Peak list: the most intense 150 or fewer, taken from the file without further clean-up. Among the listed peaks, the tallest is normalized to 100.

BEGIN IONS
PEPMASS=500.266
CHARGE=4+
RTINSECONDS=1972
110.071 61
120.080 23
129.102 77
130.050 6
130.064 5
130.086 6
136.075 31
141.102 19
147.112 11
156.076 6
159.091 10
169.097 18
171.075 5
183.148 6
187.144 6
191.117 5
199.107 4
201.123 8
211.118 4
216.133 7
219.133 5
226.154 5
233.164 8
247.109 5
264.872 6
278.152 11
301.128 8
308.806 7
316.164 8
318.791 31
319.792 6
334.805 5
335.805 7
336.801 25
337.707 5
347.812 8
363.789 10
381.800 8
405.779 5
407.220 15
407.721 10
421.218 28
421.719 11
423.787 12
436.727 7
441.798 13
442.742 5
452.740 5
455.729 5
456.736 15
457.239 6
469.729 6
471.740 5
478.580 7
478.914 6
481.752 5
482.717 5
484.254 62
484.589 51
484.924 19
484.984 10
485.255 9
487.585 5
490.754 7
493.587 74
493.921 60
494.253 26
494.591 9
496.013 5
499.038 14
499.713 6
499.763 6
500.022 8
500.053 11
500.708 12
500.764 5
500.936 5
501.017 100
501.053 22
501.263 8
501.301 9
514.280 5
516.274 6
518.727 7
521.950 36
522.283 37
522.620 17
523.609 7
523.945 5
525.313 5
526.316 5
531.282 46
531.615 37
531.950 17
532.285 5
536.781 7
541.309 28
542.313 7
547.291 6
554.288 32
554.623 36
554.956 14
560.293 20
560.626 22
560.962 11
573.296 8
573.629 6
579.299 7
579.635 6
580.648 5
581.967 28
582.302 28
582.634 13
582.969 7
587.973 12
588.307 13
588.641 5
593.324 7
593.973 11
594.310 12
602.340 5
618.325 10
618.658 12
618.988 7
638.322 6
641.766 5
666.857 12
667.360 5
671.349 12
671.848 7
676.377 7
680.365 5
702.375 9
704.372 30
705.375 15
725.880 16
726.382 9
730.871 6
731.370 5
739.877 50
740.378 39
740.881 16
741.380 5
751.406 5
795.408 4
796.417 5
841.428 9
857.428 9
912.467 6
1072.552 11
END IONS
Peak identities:
219.133,y2 +LS
541.309,b5
704.372,b6 +Y
841.428,b7 +H
421.218,b7^2+
912.467,b8 +A
456.736,b8^2+
671.349,b12^2+
739.877,b13^2+ +H
493.587,b13^3+
796.417,b14^2+ +L
531.282,b14^3+
560.293,b15^3+ +S
593.973,b16^3+ +T
201.123,y2-18
211.118,b2-17
547.291,b10-18^2+
730.871,b13-18^2+
676.377,a6
496.013,prec-17^4+
110.071,imm H
136.075,imm Y
421.719,b7^2+ isotope
457.239,b8^2+ isotope
493.921,b13^3+ isotope
494.253,b13^3+ 2nd isotope
494.591,b13^3+ 3rd isotope
531.615,b14^3+ isotope
531.950,b14^3+ 2nd isotope
532.285,b14^3+ 3rd isotope
542.313,b5 isotope
560.626,b15^3+ isotope
560.962,b15^3+ 2nd isotope
594.310,b16^3+ isotope
671.848,b12^2+ isotope
705.375,b6 isotope
731.370,b13-18^2+ isotope
740.378,b13^2+ isotope
740.881,b13^2+ 2nd isotope
741.380,b13^2+ 3rd isotope
Call: ARLAEYHAKATEHLSTLS
ID confidence: high, 99%
PTMs: none
Formula: C87H140N26O28
Calculated mass: 1997.0330 Da
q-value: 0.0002
Source protein: Apolipoprotein A-I (APOA1, P02647)
Residues: 211-228
Neutral mass: 1997.035 Da

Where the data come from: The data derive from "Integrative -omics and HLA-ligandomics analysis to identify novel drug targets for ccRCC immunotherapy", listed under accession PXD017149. Species of origin: Homo sapiens. Sample conditions: material: tumor tissue; clinical group: clear cell renal cell carcinoma; extract: HLA class II peptides (Tü39 and L243 immunoprecipitation). No protease step here; the peptides were measured undigested. The instrument in this experiment was LTQ Orbitrap; ions were fragmented by HCD.